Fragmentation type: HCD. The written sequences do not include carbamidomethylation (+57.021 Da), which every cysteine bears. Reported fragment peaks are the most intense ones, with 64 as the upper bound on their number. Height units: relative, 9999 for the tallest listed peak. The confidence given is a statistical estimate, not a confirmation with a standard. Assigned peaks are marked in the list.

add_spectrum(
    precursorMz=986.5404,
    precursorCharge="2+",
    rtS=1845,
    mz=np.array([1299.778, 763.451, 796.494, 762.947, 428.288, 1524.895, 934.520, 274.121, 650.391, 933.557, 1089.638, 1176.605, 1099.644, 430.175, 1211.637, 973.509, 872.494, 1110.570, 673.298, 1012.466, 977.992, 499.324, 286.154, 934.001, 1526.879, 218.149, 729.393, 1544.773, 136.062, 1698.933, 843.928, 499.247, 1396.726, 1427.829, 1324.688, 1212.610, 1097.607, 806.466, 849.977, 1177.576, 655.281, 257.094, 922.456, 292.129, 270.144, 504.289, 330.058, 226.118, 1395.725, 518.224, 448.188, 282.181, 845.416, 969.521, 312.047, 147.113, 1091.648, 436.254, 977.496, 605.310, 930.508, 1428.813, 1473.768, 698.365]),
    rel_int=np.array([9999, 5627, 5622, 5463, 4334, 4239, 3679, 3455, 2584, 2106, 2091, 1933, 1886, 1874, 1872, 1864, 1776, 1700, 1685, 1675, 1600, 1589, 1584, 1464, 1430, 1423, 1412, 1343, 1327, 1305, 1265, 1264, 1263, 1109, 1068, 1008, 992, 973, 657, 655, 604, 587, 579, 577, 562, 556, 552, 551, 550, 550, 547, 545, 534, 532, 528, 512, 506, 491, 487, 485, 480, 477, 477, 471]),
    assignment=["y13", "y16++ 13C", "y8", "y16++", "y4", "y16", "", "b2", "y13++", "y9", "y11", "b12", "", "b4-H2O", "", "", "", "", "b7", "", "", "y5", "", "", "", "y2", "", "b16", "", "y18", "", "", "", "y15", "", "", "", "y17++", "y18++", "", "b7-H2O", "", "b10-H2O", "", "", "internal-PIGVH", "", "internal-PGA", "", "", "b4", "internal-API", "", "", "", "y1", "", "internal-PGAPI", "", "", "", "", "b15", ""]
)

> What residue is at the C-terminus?
K, lysine.

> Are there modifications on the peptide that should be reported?
The answer is no.

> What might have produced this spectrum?
LCSSPGAPIGVHPSLAPLAK
Assignment confidence: near certain, 99%

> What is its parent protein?
TRPM8 channel-associated factor 1 (TCAF1, Q9Y4C2), residues 84 to 103.

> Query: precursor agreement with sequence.
Since the calculated m/z is 986.5379, the error works out to +2.6 ppm.